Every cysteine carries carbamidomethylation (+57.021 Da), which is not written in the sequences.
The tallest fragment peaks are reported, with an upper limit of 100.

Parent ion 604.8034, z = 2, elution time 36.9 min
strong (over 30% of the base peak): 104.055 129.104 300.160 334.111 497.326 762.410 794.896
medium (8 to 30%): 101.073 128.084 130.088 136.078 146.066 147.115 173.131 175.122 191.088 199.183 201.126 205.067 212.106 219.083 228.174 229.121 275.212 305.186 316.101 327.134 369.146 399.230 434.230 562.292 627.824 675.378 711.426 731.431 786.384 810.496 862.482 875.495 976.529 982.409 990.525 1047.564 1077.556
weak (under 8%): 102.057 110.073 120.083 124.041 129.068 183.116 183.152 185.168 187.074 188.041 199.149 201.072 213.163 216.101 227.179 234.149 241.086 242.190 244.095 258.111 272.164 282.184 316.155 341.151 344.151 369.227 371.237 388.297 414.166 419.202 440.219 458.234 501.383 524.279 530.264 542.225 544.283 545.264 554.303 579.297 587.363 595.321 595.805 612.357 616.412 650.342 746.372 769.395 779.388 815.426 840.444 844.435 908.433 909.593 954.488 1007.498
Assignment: MSDLSIQEASK 0.99
Chemical formula: C49H85N13O20S
Calculated monoisotopic mass: 1207.5755 Da
Mass error: +13.9 ppm
Measured neutral mass: 1207.592 Da
Order taken from the database: none
Fragment ions: 101.07 = imm. Q | 102.06 = imm. E | 104.06 = imm. M | 129.10 = y1-H2O | 130.09 = y1-NH3 | 147.12 = y1 | 191.09 = a2 | 201.07 = b2-H2O | 219.08 = b2 | 234.15 = y2 | 305.19 = y3 | 316.10 = b3-H2O | 316.16 = int(SDL) | 334.11 = b3 | 434.23 = y4 | 458.23 = int(SIQE) | 544.28 = y5-H2O | 545.26 = y5-NH3 | 562.29 = y5 | 675.38 = y6 | 762.41 = y7 | 875.50 = y8 | 990.53 = y9 | 1077.56 = y10

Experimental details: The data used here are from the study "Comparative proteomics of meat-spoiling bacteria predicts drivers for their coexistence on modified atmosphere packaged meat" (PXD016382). The sample: material: bacterial cells; medium: meat simulation medium; time: exponential growth phase. The digesting enzyme was trypsin. Fragmentation was carried out by HCD, with Q Exactive HF-X as the instrument.